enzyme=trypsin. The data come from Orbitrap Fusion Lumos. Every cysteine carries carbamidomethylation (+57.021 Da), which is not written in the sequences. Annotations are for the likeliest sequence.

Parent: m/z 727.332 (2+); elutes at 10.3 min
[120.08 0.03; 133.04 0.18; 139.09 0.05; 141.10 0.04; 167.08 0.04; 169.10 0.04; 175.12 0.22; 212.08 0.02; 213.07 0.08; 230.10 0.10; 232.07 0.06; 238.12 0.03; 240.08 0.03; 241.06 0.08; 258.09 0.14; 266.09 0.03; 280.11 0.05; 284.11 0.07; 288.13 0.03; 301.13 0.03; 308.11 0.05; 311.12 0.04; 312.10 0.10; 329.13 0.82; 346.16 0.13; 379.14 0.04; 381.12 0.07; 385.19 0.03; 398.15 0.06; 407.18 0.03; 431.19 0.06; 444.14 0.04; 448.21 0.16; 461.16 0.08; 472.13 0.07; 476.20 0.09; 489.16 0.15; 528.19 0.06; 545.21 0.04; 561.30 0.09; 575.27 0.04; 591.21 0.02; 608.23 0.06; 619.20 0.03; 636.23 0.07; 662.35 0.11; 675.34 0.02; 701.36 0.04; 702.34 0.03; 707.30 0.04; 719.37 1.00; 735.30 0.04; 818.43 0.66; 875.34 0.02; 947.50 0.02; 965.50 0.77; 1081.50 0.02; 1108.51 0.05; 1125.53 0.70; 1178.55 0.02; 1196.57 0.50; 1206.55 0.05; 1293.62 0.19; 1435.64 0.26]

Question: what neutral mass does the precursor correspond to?
Taking the proton mass 1.00728 off the m/z and then multiplying by 2 gives 1452.649 Da.

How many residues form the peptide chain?
Residue count: 13.

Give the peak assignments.
ion	m/z
y(7)+	719.37
b(3)+	329.13
y(9)+	965.50
y(10)+	1125.53
y(8)+	818.43
y(11)+	1196.57
y(1)+	175.12
y(12)+	1293.62
a(1)+	133.04
y(4)+	448.21
b(4)+	489.16
b(2)+	258.09
y(6)+	662.35
a(2)+	230.10
PACF internal	476.20
y(5)+	561.30
a(4)+	461.16
b(5)+	636.23
y(4)-NH3+	431.19
a(5)+	608.23
AC internal	232.07
CF internal	308.11
CF-CO internal	280.11
y(10)-NH3+	1108.51
PACFV internal	575.27
PA-CO internal	141.10
b(3)-H2O+	311.12
PA internal	169.10
y(7)-H2O+	701.36
a(6)+	707.30
b(6)+	735.30
b(2)-H2O+	240.08
y(7)-NH3+	702.34
CFV internal	407.18
imm. F	120.08
a(3)+	301.13
y(9)-H2O+	947.50
y(11)-H2O+	1178.55

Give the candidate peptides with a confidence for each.
CPACFVGTITGDR
Estimated confidence: 0.99
Other candidates: none

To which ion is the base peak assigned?
Peak at m/z 719.37, assigned y(7)+: the last 7 residues (GTITGDR), charge 1+.

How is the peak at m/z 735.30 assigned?
The signal at m/z 735.30 is annotated b(6)+: the first 6 residues (CPACFV), charge 1+.

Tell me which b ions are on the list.
b2, b3, b4, b5 and b6.

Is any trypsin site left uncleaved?
The peptide contains none.